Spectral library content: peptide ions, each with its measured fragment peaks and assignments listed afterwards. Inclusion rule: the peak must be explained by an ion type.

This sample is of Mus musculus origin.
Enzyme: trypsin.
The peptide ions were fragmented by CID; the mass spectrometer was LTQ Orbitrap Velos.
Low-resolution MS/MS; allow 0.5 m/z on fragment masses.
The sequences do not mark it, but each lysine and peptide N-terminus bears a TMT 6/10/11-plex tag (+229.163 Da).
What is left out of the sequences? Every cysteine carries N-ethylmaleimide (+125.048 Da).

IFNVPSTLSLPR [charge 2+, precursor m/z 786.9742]
315.28 125 a1+
343.21 190 b1+
490.32 144 b2+
576.47 47 a3+
604.34 489 b3+
605.33 49 b3+ 13C
675.43 230 a4+
703.43 699 b4+
704.55 67 b4+ 13C
777.80 150 p-H2O++
870.44 999 y8+
871.45 160 y8+ 13C
969.54 143 y9+
1066.59 60 y10-NH3+
1083.61 340 y10+
1101.59 85 b8+
1170.68 67 b9-H2O+
1188.71 62 b9+
1230.60 773 y11+
1231.60 141 y11+ 13C
1283.72 120 b10-H2O+
1301.70 123 b10+
Confidence: 99%